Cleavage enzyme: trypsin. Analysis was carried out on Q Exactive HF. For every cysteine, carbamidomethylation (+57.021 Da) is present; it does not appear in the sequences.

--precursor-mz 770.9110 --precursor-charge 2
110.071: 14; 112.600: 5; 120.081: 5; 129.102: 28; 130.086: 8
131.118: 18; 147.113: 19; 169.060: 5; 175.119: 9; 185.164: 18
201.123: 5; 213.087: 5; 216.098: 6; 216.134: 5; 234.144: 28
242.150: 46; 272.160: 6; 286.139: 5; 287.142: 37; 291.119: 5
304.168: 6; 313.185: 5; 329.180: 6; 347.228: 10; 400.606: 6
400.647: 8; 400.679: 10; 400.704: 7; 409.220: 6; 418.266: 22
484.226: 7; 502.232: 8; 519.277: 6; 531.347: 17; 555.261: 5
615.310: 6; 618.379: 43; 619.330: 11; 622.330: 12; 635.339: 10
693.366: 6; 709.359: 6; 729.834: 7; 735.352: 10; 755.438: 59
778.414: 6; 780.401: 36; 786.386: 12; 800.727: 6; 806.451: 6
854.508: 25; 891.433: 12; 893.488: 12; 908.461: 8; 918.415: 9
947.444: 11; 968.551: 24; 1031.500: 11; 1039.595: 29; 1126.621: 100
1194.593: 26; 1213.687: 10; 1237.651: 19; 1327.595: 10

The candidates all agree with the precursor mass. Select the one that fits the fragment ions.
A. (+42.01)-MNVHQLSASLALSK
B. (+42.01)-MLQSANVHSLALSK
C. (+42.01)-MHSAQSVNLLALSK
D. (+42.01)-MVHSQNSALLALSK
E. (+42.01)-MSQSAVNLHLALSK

B, which is (+42.01)-MLQSANVHSLALSK. The b and y ions that match come to 7 for A, 15 for B, 6 for C, 6 for D and 6 for E.

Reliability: 99%
Fragment annotation: 1126.621 (y11) | 755.438 (y7) | 242.150 (LQ internal) | 618.379 (y6) | 287.142 (b2) | 1039.595 (y10) | 234.144 (y2) | 129.102 (y1-H2O) | 1194.593 (b11) | 854.508 (y8) | 968.551 (y9) | 418.266 (y4) | 147.113 (y1) | 1237.651 (y12-NH3) | 531.347 (y5) | 110.071 (Imm-H) | 786.386 (b7) | 619.330 (y12-NH3^2+) | 347.228 (y3) | 130.086 (y1-NH3) | 502.232 (b4) | 484.226 (b4-H2O) | 272.160 (SLA internal) | 409.220 (HSLA internal) | 216.098 (QS internal) | 329.180 (LQS internal) | 555.261 (b5-H2O) | 201.123 (SL internal) | 216.134 (y2-H2O)